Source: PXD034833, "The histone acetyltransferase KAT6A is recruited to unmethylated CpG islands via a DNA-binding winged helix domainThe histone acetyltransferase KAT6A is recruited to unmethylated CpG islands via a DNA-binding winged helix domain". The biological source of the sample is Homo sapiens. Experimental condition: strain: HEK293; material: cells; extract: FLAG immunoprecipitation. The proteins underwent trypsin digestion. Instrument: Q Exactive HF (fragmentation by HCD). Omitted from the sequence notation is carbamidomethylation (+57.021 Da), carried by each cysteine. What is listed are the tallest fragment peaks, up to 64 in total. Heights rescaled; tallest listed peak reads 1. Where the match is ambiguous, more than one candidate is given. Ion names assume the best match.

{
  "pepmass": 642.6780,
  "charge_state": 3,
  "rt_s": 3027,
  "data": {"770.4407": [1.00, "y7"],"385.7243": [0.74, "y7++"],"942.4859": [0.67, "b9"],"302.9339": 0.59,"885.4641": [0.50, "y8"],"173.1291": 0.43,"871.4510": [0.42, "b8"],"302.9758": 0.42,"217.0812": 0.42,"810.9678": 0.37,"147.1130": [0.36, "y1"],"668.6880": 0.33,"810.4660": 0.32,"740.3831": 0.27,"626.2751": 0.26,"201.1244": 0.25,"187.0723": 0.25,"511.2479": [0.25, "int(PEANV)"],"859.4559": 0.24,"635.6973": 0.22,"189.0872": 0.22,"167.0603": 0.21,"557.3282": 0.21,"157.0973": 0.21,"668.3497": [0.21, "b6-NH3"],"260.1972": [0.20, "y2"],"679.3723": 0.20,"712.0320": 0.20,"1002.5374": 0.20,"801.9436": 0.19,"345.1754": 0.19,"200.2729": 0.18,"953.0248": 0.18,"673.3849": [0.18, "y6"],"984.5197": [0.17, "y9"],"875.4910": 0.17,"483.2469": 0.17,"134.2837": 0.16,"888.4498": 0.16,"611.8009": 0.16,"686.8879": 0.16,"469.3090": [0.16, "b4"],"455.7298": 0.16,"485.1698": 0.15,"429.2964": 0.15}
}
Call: KVLQSEGEAVDPEANVIK
Estimated probability: 0.90
Mods: none | Formula: C83H140N22O30 | Theoretical neutral mass: 1925.0106 Da | Mass error: +0.8 ppm | Backbone bonds with an ion: 8 of 17 | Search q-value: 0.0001 | Protein match: MAX gene-associated protein (MGA, Q8IWI9) | Organism: Homo sapiens | Neutral mass: 1925.012 Da | Order not fixed by the main ion series: K1-Q4, S5-E8, E13-V16